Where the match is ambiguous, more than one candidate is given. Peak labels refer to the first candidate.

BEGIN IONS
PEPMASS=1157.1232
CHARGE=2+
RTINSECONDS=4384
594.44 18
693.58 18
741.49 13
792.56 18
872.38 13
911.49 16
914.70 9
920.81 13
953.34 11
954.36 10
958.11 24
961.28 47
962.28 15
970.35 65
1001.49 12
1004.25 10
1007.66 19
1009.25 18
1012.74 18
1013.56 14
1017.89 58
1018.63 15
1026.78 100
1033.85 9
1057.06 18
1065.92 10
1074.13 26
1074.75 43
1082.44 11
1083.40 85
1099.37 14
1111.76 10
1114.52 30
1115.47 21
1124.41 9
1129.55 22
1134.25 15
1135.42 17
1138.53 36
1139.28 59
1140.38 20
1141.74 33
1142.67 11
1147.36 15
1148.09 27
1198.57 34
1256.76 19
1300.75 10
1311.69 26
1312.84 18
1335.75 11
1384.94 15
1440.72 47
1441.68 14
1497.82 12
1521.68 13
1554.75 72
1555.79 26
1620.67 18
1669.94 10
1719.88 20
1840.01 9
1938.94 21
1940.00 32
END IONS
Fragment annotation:
594.44,y6
792.56,y8
1141.74,y11
1256.76,y12
1384.94,y13
1497.82,y14
1554.75,y15
1669.94,y16
914.70,y18++
958.11,y19++
1007.66,y20++
1057.06,y21++
1335.75,b13
1521.68,b15
1620.67,b16
1719.88,b17
741.49,b8-H2O
911.49,b10-H2O
1148.09,prec-H2O++
1142.67,y11 isotope
1555.79,y15 isotope
Top candidate: VTVVSGTDGLKDYSVVVGSFGVK
Certainty: confident, 99%
Alternative assignments: none
Modifications: none; Monoisotopic mass: 2312.2264 Da; Explained intensity: 28%; Precursor neutral mass: 2312.232 Da

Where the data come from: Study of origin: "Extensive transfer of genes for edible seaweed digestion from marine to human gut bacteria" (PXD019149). Sample: Bacteroides thetaiotaomicron. Cells harvested in mid-exponential phase; soluble proteome by sonication, then SDS-PAGE with 10 gel slices and trypsin digestion; nano-UPLC C18 reversed-phase on LTQ-Orbitrap. Sample details: strain: 3731. Digestion of the proteins employed trypsin. Instrument = LTQ Orbitrap Classic; fragmentation = CID. Low-resolution MS/MS; allow 0.5 m/z on fragment masses.